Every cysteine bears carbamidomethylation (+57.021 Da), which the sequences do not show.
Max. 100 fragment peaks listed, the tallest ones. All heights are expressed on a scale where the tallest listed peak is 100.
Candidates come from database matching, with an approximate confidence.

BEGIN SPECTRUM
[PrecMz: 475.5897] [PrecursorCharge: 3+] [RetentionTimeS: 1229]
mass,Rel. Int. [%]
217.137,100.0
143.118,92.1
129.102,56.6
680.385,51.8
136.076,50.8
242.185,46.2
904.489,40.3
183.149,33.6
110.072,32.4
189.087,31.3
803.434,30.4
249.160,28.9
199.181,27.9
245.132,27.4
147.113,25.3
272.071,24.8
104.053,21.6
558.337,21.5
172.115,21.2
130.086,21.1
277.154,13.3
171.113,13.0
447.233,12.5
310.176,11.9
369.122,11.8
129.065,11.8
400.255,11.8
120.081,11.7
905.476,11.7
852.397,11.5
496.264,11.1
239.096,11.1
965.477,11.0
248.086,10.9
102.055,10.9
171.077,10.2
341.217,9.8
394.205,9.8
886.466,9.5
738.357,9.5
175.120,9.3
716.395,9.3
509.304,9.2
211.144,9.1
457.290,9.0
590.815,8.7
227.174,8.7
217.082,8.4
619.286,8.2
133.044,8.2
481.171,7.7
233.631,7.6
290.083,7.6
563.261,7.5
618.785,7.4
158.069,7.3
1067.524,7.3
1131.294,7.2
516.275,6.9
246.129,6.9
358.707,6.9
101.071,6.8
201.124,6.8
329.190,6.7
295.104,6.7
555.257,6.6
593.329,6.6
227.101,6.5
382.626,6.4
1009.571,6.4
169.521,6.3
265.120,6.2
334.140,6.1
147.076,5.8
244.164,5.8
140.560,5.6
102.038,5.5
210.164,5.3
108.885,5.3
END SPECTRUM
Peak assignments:
ion	m/z
y1 +K	147.113
y2 +P	244.164
y4 +GR	457.290
y5 +T	558.337
y7 +GT	716.395
y7^2	358.707
y8 +S	803.434
y9 +T	904.489
y11^2 +IY	590.815
b2 +MI	245.132
y1-18	129.102
y1-17	130.086
y9-18	886.466
a2	217.137
Imm-M	104.053
Imm-Y	136.076
Best candidate: MIIYTSGTTGRPK
Chance of being right: 0.99
Modified residues: none
Monoisotopic mass: 1423.7493 Da
Mass error: -1.4 ppm
Source protein: Malonate--CoA ligase ACSF3, mitochondrial (ACSF3, Q4G176)
Position in protein: 198-210
Organism: Homo sapiens

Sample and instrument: The analysed material came from Homo sapiens. The sample: run type: fraction series; strain: Hep3B; material: cells; health: hepatocellular carcinoma; method: Q Exactive, data-dependent LC-MS/MS; fraction: fraction 12. Fragmented using HCD.